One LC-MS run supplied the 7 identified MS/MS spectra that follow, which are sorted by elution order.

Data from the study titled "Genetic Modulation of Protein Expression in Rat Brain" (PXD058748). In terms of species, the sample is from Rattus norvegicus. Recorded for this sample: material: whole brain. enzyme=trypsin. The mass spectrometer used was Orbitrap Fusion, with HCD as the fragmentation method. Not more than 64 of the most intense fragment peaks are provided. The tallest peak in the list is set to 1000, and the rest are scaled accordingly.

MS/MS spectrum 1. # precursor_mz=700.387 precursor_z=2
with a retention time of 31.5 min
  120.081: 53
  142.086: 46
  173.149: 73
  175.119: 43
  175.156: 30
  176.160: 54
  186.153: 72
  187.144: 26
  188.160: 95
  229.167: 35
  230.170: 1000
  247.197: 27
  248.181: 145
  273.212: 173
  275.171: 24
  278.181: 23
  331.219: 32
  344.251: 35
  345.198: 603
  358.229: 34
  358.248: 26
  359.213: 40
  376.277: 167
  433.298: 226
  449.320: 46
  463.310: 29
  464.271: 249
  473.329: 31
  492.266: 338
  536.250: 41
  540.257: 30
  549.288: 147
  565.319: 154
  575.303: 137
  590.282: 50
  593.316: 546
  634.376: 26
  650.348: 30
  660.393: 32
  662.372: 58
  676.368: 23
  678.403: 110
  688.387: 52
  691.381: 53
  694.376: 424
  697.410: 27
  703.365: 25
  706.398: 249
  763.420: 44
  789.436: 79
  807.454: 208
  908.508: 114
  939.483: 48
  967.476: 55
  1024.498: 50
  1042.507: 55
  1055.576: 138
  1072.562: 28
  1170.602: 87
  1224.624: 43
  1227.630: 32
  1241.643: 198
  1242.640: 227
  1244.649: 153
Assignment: (tmt)-DFTITC(cam)GK(tmt)
Estimated confidence: near certain
Modified residues: a TMT 6/10/11-plex tag on the N-terminus, carbamidomethylation on C6 and a TMT 6/10/11-plex tag on K8
Elemental formula: C56[13C]8H104N12[15N]2O18S
Intensity explained: 67%
Backbone bonds with an ion: 7 of 7
Protein: Zinc finger FYVE domain-containing protein (Zfyve9, A6JYW0)
Location: 1220-1227
Taxon: Rattus norvegicus
Order not fixed by the main ion series: none
Fragment matches: 120.081 -> imm. F, 230.170 -> cleaved tag, 345.198 -> b1+, 376.277 -> y1+, 433.298 -> y2+, 464.271 -> a2+, 492.266 -> b2+, 565.319 -> a3+, 575.303 -> b3-H2O+, 593.316 -> b3+, 676.368 -> y4-H2O+, 678.403 -> a4+, 688.387 -> b4-H2O+, 691.381 -> precursor-H2O++, 694.376 -> y4+, 706.398 -> b4+, 789.436 -> b5-H2O+, 807.454 -> b5+, 908.508 -> y6+, 939.483 -> a6+, 967.476 -> b6+, 1024.498 -> b7+, 1055.576 -> y7+

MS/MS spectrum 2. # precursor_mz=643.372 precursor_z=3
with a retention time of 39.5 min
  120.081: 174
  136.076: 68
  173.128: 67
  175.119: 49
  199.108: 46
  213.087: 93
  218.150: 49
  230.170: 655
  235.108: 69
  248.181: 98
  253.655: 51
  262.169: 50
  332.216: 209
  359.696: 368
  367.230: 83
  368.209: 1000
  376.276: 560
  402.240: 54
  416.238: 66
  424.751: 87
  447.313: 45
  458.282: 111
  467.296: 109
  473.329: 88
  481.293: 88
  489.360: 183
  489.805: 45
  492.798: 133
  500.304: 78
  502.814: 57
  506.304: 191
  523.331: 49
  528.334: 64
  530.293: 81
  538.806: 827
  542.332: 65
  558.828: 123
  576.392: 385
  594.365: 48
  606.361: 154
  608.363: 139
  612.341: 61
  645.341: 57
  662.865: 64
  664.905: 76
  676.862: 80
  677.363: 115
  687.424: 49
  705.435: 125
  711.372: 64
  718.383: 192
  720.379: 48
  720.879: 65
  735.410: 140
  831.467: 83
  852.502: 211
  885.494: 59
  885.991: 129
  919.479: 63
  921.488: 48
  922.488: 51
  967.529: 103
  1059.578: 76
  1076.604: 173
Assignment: (tmt)-HRPDLLDFESLK(tmt)
Estimated confidence: near certain
Modified residues: a TMT 6/10/11-plex tag on the N-terminus and a TMT 6/10/11-plex tag on K12
Elemental formula: C82[13C]8H144N20[15N]2O24
Intensity explained: 72%
Backbone bonds with an ion: 10 of 11
Protein: Spectrin beta chain, non-erythrocytic 2 (Sptbn2, Q9QWN8)
Location: 218-229
Taxon: Rattus norvegicus
Order not fixed by the main ion series: P3-D4
Fragment matches: 120.081 -> imm. F, 213.087 -> int PD, 230.170 -> cleaved tag, 253.655 -> b2-NH3++, 262.169 -> b2++, 359.696 -> b4-NH3++, 367.230 -> b1+, 368.209 -> b4++, 376.276 -> y1+, 416.238 -> b5-NH3++, 424.751 -> b5++, 481.293 -> b6++, 489.360 -> y2+, 506.304 -> b2-NH3+, 523.331 -> b2+, 530.293 -> b7-NH3++, 538.806 -> b7++, 576.392 -> y3+, 612.341 -> b8++, 676.862 -> b9++, 677.363 -> b9++ isotope, 687.424 -> y4-H2O+, 705.435 -> y4+, 711.372 -> b10-H2O++, 718.383 -> b4-NH3+, 720.379 -> b10++, 720.879 -> b10++ isotope, 735.410 -> b4+, 831.467 -> b5-NH3+, 852.502 -> y5+, 967.529 -> y6+, 1059.578 -> b7-NH3+, 1076.604 -> b7+

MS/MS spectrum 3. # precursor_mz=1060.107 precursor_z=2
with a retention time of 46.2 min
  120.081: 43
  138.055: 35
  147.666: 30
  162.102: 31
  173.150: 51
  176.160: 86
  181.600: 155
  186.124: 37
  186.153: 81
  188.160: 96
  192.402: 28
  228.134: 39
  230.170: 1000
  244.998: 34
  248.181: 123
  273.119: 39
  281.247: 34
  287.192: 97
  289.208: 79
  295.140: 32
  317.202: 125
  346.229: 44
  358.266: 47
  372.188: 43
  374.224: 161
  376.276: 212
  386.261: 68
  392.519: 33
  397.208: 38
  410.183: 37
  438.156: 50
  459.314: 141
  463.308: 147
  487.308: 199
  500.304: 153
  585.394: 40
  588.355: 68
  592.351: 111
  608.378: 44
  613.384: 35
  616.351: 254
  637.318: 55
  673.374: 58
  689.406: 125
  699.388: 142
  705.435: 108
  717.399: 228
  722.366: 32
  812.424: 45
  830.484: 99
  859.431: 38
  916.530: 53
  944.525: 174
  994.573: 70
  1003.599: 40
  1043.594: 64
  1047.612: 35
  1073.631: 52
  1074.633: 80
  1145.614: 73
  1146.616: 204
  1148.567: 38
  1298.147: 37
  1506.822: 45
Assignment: (tmt)-SGLETINVSANVLESK(tmt)
Estimated confidence: near certain
Modified residues: a TMT 6/10/11-plex tag on the N-terminus and a TMT 6/10/11-plex tag on K16
Elemental formula: C86[13C]8H161N21[15N]2O31
Intensity explained: 60%
Backbone bonds with an ion: 12 of 15
Protein: A-kinase anchor protein SPHKAP (Sphkap, P0C6C0)
Location: 230-245
Taxon: Rattus norvegicus
Order not fixed by the main ion series: S9-V12
Fragment matches: 230.170 -> cleaved tag, 273.119 -> int SAN, 289.208 -> a1+, 317.202 -> b1+, 346.229 -> a2+, 358.266 -> y1-H2O+, 372.188 -> int NVSA, 374.224 -> b2+, 376.276 -> y1+, 459.314 -> a3+, 463.308 -> y2+, 487.308 -> b3+, 588.355 -> a4+, 592.351 -> y3+, 616.351 -> b4+, 689.406 -> a5+, 699.388 -> b5-H2O+, 705.435 -> y4+, 717.399 -> b5+, 830.484 -> b6+, 916.530 -> a7+, 944.525 -> b7+, 1043.594 -> b8+

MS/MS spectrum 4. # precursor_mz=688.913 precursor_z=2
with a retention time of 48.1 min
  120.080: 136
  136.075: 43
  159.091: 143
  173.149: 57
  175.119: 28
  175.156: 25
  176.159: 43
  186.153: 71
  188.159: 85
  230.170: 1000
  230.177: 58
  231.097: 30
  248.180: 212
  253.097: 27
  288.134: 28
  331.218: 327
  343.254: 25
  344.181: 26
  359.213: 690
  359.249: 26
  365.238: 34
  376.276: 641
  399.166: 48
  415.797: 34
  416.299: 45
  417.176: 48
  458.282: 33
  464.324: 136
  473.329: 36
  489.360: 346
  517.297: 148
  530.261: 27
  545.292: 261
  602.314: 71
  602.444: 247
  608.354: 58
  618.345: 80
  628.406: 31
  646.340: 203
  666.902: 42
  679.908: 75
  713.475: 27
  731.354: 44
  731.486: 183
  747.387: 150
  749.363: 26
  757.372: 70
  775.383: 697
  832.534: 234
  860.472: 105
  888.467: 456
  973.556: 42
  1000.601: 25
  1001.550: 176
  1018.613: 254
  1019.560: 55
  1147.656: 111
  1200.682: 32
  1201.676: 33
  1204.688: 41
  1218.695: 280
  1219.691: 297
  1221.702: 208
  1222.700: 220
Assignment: (tmt)-EWTELLK(tmt)
Estimated confidence: near certain
Modified residues: a TMT 6/10/11-plex tag on the N-terminus and a TMT 6/10/11-plex tag on K7
Elemental formula: C59[13C]8H107N11[15N]2O17
Intensity explained: 72%
Backbone bonds with an ion: 6 of 6
Order not fixed by the main ion series: none
Fragment matches: 159.091 -> imm. W, 230.170 -> cleaved tag, 231.097 -> int TE, 288.134 -> int WT, 331.218 -> a1+, 344.181 -> int TEL, 359.213 -> b1+, 359.249 -> y1-NH3+, 376.276 -> y1+, 399.166 -> int WTE-H2O, 417.176 -> int WTE, 489.360 -> y2+, 517.297 -> a2+, 530.261 -> int WTEL, 545.292 -> b2+, 602.444 -> y3+, 618.345 -> a3+, 646.340 -> b3+, 679.908 -> precursor-H2O++, 713.475 -> y4-H2O+, 731.486 -> y4+, 747.387 -> a4+, 757.372 -> b4-H2O+, 775.383 -> b4+, 832.534 -> y5+, 860.472 -> a5+, 888.467 -> b5+, 973.556 -> a6+, 1000.601 -> y6-H2O+, 1001.550 -> b6+, 1018.613 -> y6+

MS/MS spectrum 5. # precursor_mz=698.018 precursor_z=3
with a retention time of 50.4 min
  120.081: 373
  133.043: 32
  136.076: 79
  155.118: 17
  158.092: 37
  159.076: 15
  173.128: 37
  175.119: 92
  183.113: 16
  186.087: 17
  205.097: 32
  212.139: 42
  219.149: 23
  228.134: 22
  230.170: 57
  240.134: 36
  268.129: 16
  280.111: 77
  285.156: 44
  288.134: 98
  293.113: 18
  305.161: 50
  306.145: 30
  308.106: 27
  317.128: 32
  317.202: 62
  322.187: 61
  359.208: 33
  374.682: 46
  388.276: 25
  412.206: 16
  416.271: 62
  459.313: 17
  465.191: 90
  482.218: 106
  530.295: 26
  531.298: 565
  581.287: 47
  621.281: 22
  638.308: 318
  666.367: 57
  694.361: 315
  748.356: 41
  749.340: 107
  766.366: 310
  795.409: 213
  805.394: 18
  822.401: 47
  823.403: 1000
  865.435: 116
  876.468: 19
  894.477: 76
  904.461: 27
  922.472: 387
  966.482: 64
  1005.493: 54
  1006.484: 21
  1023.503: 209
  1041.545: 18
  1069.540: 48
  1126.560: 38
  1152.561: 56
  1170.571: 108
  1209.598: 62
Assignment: (tmt)-SVDYEVFGTVQGVC(cam)FR
Estimated confidence: near certain
Modified residues: a TMT 6/10/11-plex tag on the N-terminus and carbamidomethylation on C14
Elemental formula: C91[13C]4H143N22[15N]O28S
Intensity explained: 93%
Backbone bonds with an ion: 15 of 15
Protein: Acylphosphatase-2 (Acyp2, P35745)
Location: 7-22
Taxon: Rattus norvegicus
Order not fixed by the main ion series: none
Fragment matches: 120.081 -> imm. F, 133.043 -> imm. C(cam), 136.076 -> imm. Y, 158.092 -> y1-NH3+, 159.076 -> int GT, 175.119 -> y1+, 186.087 -> int QG, 205.097 -> int FG, 228.134 -> int VQ, 230.170 -> cleaved tag, 280.111 -> int C(cam)F-CO, 285.156 -> int VQG, 288.134 -> int FGT-H2O, 293.113 -> int YE, 305.161 -> y2-NH3+, 306.145 -> int FGT, 308.106 -> int C(cam)F, 317.128 -> int GVC(cam), 317.202 -> b1+, 322.187 -> y2+, 388.276 -> a2+, 416.271 -> b2+, 465.191 -> y3-NH3+, 482.218 -> y3+, 531.298 -> b3+, 581.287 -> y4+, 621.281 -> y5-NH3+, 638.308 -> y5+, 666.367 -> a4+, 694.361 -> b4+, 749.340 -> y6-NH3+, 766.366 -> y6+, 795.409 -> a5+, 805.394 -> b5-H2O+, 823.403 -> b5+, 865.435 -> y7+, 894.477 -> a6+, 904.461 -> b6-H2O+, 922.472 -> b6+, 966.482 -> y8+, 1005.493 -> y9-H2O+, 1006.484 -> y9-NH3+, 1023.503 -> y9+, 1041.545 -> a7+, 1069.540 -> b7+, 1126.560 -> b8+, 1152.561 -> y10-H2O+, 1170.571 -> y10+, 1209.598 -> b9-H2O+

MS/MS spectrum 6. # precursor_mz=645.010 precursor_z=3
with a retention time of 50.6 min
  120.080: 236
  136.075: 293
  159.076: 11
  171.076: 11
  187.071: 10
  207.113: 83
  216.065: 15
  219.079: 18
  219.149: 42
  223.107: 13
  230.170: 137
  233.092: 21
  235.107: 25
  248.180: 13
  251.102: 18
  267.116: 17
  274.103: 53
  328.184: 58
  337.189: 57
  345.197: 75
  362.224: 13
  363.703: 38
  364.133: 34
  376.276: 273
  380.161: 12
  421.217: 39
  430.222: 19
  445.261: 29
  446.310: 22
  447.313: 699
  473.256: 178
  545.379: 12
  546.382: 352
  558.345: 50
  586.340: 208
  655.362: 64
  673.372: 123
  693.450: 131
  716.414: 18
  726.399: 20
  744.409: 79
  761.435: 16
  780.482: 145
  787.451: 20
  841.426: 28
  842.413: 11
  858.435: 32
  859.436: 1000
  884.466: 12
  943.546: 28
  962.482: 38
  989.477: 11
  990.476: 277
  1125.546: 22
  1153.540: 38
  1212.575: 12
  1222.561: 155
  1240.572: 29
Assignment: (tmt)-DQLSADMYSFVAK(tmt)
Estimated confidence: near certain
Modified residues: a TMT 6/10/11-plex tag on the N-terminus and a TMT 6/10/11-plex tag on K13
Elemental formula: C81[13C]8H139N17[15N]2O26S
Intensity explained: 91%
Backbone bonds with an ion: 12 of 12
Protein: Rho GTPase-activating protein 44 (Arhgap44, F1LQX4)
Location: 195-207
Taxon: Rattus norvegicus
Order not fixed by the main ion series: none
Fragment matches: 120.080 -> imm. F, 136.075 -> imm. Y, 159.076 -> int SA, 187.071 -> int AD, 207.113 -> int SF-CO, 223.107 -> int YS-CO, 230.170 -> cleaved tag, 233.092 -> int YS-H2O, 235.107 -> int SF, 251.102 -> int YS, 274.103 -> int SAD, 345.197 -> b1+, 376.276 -> y1+, 445.261 -> a2+, 447.313 -> y2+, 473.256 -> b2+, 546.382 -> y3+, 558.345 -> a3+, 586.340 -> b3+, 655.362 -> b4-H2O+, 673.372 -> b4+, 693.450 -> y4+, 716.414 -> a5+, 726.399 -> b5-H2O+, 744.409 -> b5+, 780.482 -> y5+, 841.426 -> b6-H2O+, 842.413 -> b6-NH3+, 859.436 -> b6+, 943.546 -> y6+, 962.482 -> a7+, 990.476 -> b7+, 1125.546 -> a8+, 1153.540 -> b8+, 1212.575 -> a9+, 1222.561 -> b9-H2O+, 1240.572 -> b9+

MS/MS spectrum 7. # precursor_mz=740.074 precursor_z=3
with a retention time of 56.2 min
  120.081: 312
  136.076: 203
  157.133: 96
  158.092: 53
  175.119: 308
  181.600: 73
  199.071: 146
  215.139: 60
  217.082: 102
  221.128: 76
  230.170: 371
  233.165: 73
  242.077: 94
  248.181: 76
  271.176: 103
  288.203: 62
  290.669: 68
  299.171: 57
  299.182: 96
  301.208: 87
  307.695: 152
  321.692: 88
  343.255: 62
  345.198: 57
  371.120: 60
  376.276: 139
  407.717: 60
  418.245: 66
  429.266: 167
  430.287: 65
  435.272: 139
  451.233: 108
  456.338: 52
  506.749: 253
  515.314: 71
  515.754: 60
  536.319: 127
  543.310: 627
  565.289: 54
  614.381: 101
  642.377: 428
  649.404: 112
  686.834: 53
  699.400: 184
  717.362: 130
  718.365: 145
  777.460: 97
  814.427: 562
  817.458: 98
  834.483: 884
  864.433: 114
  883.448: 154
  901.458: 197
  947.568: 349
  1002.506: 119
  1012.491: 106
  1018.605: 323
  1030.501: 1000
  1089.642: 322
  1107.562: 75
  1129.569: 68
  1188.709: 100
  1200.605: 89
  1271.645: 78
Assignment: (tmt)-AQNVGDSEVAAIGQLTFLR
Estimated confidence: near certain
Modified residues: a TMT 6/10/11-plex tag on the N-terminus
Elemental formula: C94[13C]4H161N26[15N]O31
Intensity explained: 76%
Backbone bonds with an ion: 18 of 18
Order not fixed by the main ion series: none
Fragment matches: 120.081 -> imm. F, 158.092 -> y1-NH3+, 175.119 -> y1+, 199.071 -> int SE-H2O, 215.139 -> int LT, 217.082 -> int SE, 230.170 -> cleaved tag, 271.176 -> y2-NH3+, 288.203 -> y2+, 299.171 -> int IGQ, 301.208 -> b1+, 418.245 -> y3-NH3+, 429.266 -> b2+, 435.272 -> y3+, 515.314 -> a3+, 536.319 -> y4+, 543.310 -> b3+, 614.381 -> a4+, 642.377 -> b4+, 649.404 -> y5+, 699.400 -> b5+, 777.460 -> y6+, 814.427 -> b6+, 817.458 -> y7-NH3+, 834.483 -> y7+, 883.448 -> b7-H2O+, 901.458 -> b7+, 947.568 -> y8+, 1002.506 -> a8+, 1012.491 -> b8-H2O+, 1018.605 -> y9+, 1030.501 -> b8+, 1089.642 -> y10+, 1129.569 -> b9+, 1188.709 -> y11+, 1200.605 -> b10+, 1271.645 -> b11+